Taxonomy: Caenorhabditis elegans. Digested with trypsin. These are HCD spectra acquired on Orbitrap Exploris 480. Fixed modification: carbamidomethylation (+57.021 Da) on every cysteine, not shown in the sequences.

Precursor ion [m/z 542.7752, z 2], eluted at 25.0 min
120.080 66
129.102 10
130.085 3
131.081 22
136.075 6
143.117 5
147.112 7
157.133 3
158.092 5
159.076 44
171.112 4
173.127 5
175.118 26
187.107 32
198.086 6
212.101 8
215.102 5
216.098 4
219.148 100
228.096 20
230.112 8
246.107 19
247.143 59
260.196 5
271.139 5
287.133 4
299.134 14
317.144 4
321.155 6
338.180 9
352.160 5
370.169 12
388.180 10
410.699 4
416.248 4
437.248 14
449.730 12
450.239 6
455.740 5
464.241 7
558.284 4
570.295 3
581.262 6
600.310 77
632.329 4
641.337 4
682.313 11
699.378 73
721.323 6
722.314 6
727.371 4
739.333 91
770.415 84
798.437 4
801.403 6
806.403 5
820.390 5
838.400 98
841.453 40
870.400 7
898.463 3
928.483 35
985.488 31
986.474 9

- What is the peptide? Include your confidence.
  VFVGTNYER
Probability correct: 0.99

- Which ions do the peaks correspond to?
  - a2, 219.148
- y7, 838.400
- y6, 739.333
- b6-H2O, 600.310
- F immonium, 120.080
- b2, 247.143
- internal GT, 159.076
- y1, 175.118
- internal GT-CO, 131.081
- y6++, 370.169
- y5, 682.313
- y4, 581.262
- Y immonium, 136.075
- internal TN-H2O, 198.086
- y6-H2O, 721.323
- y1-NH3, 158.092
- y7-H2O, 820.390
- y7-H2O++, 410.699
- y2-NH3, 287.133
- internal TN, 216.098

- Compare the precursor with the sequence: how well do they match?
  The calculated m/z comes out at 542.7747, for an error of +0.9 ppm.

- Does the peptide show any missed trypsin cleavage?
  Zero missed sites.

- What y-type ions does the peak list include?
  y1, y4, y5, y6 and y7.